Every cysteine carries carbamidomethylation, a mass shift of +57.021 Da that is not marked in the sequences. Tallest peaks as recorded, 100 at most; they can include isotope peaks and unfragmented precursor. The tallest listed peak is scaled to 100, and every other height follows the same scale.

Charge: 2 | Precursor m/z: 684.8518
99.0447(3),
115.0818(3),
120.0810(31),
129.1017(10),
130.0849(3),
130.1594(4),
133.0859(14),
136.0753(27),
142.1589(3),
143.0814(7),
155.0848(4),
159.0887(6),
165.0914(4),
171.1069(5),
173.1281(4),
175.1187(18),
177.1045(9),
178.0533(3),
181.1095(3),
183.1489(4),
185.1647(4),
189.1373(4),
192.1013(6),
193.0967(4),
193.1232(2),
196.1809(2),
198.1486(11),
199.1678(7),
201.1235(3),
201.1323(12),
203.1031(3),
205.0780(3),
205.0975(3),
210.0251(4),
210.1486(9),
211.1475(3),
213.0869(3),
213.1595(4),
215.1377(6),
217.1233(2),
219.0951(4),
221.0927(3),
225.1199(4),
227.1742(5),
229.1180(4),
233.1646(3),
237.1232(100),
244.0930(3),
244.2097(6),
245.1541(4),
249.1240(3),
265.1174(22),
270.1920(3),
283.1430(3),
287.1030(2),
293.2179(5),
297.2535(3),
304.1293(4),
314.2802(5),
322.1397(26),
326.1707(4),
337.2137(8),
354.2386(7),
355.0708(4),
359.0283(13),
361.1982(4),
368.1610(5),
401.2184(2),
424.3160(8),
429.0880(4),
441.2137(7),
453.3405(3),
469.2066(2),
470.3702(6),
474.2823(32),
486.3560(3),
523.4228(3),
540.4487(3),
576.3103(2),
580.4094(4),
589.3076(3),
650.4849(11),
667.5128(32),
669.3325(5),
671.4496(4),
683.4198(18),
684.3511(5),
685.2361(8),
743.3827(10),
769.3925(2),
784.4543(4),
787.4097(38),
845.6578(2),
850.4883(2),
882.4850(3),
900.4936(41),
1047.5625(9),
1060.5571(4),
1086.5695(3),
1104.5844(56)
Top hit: TYGFLTPDLWR
Chance of being right: 0.99
Modified residues: none; Formula: C66H93N15O17; Intensity explained: 55%; Backbone bonds with an ion: 8 of 10; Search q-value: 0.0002; Order not shown by the fragments: T1-Y2, T6-P7
Explained peaks: 120.08 is F immonium, 136.08 is Y immonium, 175.12 is y1, 193.10 is int YG-CO, 201.12 is int DL-CO, 205.10 is int GF, 213.09 is int PD, 215.14 is int LT, 221.09 is int YG, 229.12 is int DL, 237.12 is a2, 265.12 is b2, 304.13 is b3-H2O, 322.14 is b3, 326.17 is int PDL, 361.20 is y2, 368.16 is int YGF, 441.21 is a4, 469.21 is b4, 474.28 is y3, 589.31 is y4, 669.33 is y5-NH3, 769.39 is y6-H2O, 787.41 is y6, 882.49 is y7-H2O, 900.49 is y7, 1047.56 is y8, 1086.57 is y9-H2O, 1104.58 is y9

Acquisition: Sample details: organism: Physcomitrella patens. Proteins were digested with trypsin. The peptides were measured on Q Exactive.